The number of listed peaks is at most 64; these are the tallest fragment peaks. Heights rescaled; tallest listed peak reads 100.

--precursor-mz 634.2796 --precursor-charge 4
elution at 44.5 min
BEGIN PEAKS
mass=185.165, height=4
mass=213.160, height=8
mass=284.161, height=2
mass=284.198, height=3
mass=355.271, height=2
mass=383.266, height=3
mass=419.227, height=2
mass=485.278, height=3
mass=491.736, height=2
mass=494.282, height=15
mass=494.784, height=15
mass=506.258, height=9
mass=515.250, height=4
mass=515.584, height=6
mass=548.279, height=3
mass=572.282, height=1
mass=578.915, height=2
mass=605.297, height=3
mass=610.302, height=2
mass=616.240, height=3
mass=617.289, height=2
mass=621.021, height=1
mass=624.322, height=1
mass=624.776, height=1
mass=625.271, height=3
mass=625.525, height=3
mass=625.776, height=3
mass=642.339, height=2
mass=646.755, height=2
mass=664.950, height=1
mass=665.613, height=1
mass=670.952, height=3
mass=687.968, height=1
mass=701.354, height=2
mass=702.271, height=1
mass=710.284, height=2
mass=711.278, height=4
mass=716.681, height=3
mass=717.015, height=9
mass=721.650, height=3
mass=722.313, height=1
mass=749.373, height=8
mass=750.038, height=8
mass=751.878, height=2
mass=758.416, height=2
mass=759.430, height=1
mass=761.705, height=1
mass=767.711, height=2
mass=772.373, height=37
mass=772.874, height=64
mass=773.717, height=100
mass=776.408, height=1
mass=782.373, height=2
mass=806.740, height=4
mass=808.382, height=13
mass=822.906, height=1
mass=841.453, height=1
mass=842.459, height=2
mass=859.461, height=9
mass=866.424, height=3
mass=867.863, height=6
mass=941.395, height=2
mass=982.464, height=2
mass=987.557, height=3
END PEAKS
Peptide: EIETYHNLLEGGQEDFESSGAGK + an aluminium ion in place of three protons (+23.958 Da) (site open)
Confidence: 40%
Also possible: something else (60%)
Neutral mass: 2533.089 Da
Annotation:
419.227  y5
506.258  y6
782.373  y8
646.755  y13²⁺
711.278  y14²⁺
687.968  y19³⁺
721.650  y20³⁺
617.289  y7-H2O
702.271  y14-H2O²⁺
982.464  b8-H2O
491.736  b8-H2O²⁺
548.279  b9-H2O²⁺
867.863  b15-H2O²⁺
941.395  b16-H2O²⁺

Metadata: The sample was prepared from Homo sapiens. Structural study of the conserved pyridoxal 5'-phosphate-binding protein (PLPBP, PROSC) using cross-linking mass spectrometry. The protein was cross-linked with DSSO at two ratios, and the dimer and monomer forms were analysed by EThcD or MS3-based acquisition. Experimental condition: treatment: DSSO cross-linking. Peptides were produced with trypsin as the protease. Peptides were fragmented with CID and the spectra were recorded on Orbitrap Fusion ETD.